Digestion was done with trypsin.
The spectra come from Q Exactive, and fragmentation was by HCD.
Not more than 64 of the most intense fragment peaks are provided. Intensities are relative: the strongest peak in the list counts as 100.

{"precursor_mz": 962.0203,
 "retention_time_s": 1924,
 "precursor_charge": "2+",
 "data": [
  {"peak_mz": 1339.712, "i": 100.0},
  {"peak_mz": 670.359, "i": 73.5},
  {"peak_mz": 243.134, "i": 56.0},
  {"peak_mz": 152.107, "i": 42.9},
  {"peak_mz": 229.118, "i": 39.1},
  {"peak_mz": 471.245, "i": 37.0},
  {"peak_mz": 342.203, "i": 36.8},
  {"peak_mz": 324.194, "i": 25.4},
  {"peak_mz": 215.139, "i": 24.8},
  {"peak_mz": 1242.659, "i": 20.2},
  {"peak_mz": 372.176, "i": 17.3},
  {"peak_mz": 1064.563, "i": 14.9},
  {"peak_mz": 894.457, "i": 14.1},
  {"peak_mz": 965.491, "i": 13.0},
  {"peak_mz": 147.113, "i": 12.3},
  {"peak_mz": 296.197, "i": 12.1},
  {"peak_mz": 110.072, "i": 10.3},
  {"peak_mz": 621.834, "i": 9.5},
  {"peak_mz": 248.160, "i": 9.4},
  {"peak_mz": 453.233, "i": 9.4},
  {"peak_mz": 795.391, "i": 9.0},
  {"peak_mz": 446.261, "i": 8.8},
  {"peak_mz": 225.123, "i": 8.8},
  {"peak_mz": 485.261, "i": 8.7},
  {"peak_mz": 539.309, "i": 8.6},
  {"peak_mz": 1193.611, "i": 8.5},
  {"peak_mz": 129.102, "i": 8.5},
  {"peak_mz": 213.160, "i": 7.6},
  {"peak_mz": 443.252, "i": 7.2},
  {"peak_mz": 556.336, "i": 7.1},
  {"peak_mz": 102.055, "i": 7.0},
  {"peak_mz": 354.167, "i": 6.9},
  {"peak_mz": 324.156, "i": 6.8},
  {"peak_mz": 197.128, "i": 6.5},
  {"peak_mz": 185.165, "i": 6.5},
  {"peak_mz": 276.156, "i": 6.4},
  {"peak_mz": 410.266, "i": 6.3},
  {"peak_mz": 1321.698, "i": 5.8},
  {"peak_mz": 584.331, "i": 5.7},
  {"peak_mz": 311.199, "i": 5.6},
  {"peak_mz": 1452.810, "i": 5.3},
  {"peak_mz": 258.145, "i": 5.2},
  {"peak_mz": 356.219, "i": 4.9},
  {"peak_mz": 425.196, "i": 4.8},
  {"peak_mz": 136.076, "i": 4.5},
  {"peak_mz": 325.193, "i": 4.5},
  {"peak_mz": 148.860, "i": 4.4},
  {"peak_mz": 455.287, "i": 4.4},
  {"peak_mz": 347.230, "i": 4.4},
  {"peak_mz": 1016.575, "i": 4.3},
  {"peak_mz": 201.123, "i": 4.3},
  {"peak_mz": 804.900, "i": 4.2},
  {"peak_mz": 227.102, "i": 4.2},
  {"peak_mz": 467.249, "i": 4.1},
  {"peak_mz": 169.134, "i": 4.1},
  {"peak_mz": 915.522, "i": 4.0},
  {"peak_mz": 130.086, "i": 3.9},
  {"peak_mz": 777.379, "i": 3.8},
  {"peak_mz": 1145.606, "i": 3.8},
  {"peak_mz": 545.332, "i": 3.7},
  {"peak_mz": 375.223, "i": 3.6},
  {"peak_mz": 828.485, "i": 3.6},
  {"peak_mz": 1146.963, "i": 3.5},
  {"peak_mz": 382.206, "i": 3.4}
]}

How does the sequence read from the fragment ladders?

The precursor appears at m/z 962.0203 with charge 2+; its neutral mass is 1922.026 Da.

In the y series, reading runs from the C-terminus and begins at water plus a proton (19.018):
y1 147.113: +128.095 = K
y2 276.156: +129.043 = E
y3 375.223: +99.067 = V
y4 446.261: +71.038 = A
y5 545.332: +99.071 = V
y? 828.485: +283.153 = an unread stretch
y? 915.522: +87.037 = S
y? 1145.606: +230.084 = a gap that fits E + T (order open)
y? 1242.659: +97.053 = P
y? 1339.712: +97.053 = P
How far from the last y ion to MH+? 583.32 = an unread stretch

b series (read from the N-terminus; start 1.007, a proton):
b2 243.134: +242.127 = a gap that fits E + L/I, or K + N (order open)
b3 342.203: +99.069 = V
b4 471.245: +129.042 = E
b5 584.331: +113.086 = L/I

The steps fix {242.127}VELPP{230.084}S{283.153}VAVEK, where a mass stands for residues that they leave open. I and L are not distinguished.

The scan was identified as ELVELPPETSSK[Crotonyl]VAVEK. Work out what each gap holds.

242.127 = EL (calculated 242.127)
230.084 = ET (calculated 230.090)
283.153 = SK[Crotonyl] (calculated 283.153)
The whole peptide comes to 1922.025 Da, against 1922.026 measured.

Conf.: confident, 99%
Assigned peaks:
147.113 y1
276.156 y2
375.223 y3
446.261 y4
545.332 y5
828.485 y7
915.522 y8
1145.606 y10
1242.659 y11
621.834 y11²⁺
1339.712 y12
670.359 y12²⁺
243.134 b2
342.203 b3
471.245 b4
584.331 b5
129.102 y1-H2O
130.086 y1-NH3
258.145 y2-H2O
1321.698 y12-H2O
225.123 b2-H2O
324.194 b3-H2O
453.233 b4-H2O
102.055 a1
215.139 a2
443.252 a4
556.336 a5
185.165 LV-CO internal
201.123 VE-CO internal
213.160 LV internal
227.102 PE internal
229.118 VE internal
296.197 K[Crotonyl]V internal
324.156 PPE internal
455.287 LVEL internal